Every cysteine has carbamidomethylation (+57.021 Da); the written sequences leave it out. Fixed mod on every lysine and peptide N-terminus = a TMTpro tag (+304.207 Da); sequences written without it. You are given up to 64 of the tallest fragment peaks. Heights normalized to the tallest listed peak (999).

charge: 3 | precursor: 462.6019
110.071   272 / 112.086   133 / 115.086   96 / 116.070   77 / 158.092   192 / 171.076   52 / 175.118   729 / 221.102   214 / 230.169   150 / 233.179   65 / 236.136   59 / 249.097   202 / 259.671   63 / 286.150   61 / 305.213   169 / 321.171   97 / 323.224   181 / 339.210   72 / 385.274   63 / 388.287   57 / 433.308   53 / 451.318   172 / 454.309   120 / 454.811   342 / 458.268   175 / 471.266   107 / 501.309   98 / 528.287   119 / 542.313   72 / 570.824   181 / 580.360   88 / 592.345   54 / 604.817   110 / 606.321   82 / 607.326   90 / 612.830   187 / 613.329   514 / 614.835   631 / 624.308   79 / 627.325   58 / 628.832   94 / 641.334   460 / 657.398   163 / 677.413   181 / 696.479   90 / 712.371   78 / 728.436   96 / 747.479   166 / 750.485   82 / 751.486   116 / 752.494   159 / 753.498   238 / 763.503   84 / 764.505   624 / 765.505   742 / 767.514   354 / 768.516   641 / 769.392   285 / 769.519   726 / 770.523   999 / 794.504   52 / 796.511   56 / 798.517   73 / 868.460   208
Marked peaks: R-NH3 immonium 112.086 | y(1)-NH3 158.092 | y(1) 175.118 | y(5)++ 236.136 | b(2)++ 259.671 | y(3)-NH3 286.150 | whole tag 305.213 | y(7)++ 321.171 | b(7)++ 458.268 | y(5) 471.266 | b(2)-NH3 501.309 | y(6) 528.287 | b(9)++ 542.313 | b(10)++ 570.824 | y(7)-NH3 624.308 | y(7) 641.334 | b(4)-NH3 657.398 | y(8) 712.371 | b(5)-NH3 728.436 | y(9) 769.392 | y(10) 868.460
Candidate peptides:
- GRVGAP[Oxidation]GPAGAR (prob. 90%)
Monoisotopic mass: 1384.7860 Da
Precursor mass error: -1.5 ppm
Intensity explained: 28%
Bonds covered: 9 of 11
Species: Homo sapiens
Observed mass: 1384.784 Da

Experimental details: Material from Homo sapiens was analysed. The peptides come from proteins digested with trypsin. Peptides were fragmented with HCD and the spectra were recorded on Orbitrap Exploris 480.